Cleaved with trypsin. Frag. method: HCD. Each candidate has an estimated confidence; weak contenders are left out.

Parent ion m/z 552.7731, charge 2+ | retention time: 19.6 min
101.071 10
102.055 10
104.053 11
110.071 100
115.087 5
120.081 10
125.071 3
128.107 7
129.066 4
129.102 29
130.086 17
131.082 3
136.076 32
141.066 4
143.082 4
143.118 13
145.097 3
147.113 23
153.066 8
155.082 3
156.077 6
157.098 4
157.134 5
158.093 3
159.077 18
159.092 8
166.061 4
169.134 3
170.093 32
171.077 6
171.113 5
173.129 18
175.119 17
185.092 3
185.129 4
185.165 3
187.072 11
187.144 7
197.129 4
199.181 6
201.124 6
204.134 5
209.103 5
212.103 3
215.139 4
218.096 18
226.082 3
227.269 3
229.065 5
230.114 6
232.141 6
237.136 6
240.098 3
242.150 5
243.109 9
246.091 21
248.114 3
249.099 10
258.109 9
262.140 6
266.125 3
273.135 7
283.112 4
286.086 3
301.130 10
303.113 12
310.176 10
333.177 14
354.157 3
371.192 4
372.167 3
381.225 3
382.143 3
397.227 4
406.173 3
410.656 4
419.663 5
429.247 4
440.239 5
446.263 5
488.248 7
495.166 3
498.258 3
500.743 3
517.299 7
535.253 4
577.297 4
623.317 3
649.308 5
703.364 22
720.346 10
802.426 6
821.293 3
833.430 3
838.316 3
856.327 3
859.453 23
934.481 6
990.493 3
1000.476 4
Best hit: NMGVGEAIADK 99%
Elemental formula: C45H77N13O17S
Backbone bonds with an ion: 9 of 10
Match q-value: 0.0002
Precursor neutral mass: 1103.532 Da
Specificity: one end was not made by the enzyme
Annotated peaks: 147.11 is y1; 262.14 is y2; 333.18 is y3; 446.26 is y4; 517.30 is y5; 703.36 is y7; 802.43 is y8; 859.45 is y9; 990.49 is y10; 246.09 is b2; 303.11 is b3; 129.10 is y1-H2O; 130.09 is y1-NH3; 229.07 is b2-NH3; 286.09 is b3-NH3; 218.10 is a2; 240.10 is internal GEA-H2O; 258.11 is internal GEA; 371.19 is internal GEAI; 102.06 is E immonium; 104.05 is M immonium